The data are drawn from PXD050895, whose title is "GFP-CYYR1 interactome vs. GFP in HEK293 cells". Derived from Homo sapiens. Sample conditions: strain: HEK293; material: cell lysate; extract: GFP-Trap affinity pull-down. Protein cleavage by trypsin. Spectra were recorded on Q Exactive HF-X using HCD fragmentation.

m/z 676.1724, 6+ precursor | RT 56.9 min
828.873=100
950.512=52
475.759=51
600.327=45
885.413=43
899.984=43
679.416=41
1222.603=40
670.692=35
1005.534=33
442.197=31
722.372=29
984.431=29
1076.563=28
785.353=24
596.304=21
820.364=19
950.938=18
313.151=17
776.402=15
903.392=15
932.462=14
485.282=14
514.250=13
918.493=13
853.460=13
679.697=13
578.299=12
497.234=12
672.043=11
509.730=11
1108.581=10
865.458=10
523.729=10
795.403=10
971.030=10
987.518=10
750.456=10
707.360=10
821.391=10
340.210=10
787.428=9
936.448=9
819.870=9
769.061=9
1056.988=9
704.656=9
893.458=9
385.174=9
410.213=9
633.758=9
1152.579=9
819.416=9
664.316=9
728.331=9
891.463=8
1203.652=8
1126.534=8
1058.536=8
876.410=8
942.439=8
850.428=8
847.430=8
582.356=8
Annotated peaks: 795.40: y6 | 932.46: y7 | 1126.53: y9 | 728.33: y12(2+) | 785.35: y13(2+) | 828.87: y14(2+) | 885.41: y15(2+) | 950.94: y16(2+) | 704.66: y18(3+) | 936.45: y25(3+) | 971.03: b20(2+) | 1076.56: b22(2+) | 819.87: y14-H2O(2+) | 820.36: y14-NH3(2+) | 876.41: y15-H2O(2+) | 942.44: y16-NH3(2+) | 313.15: internal PQS | 497.23: internal PQSPS | 596.30: internal PQSPSV
Candidate: AAPQSPSVPKKPGPPVLSSDPNMLSNEEAGHHFEQMLK (prob. 0.90)
Mods: none | Elemental formula: C177H279N49O56S2 | Calculated mass: 4050.9932 Da | Bonds covered: 10 of 37 | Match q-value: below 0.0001 | Precursor neutral mass: 4050.991 Da | Residues the ladder does not order: A1-G13, P14-D20, P21-N22, E27-A29, G30-H31, F33-K38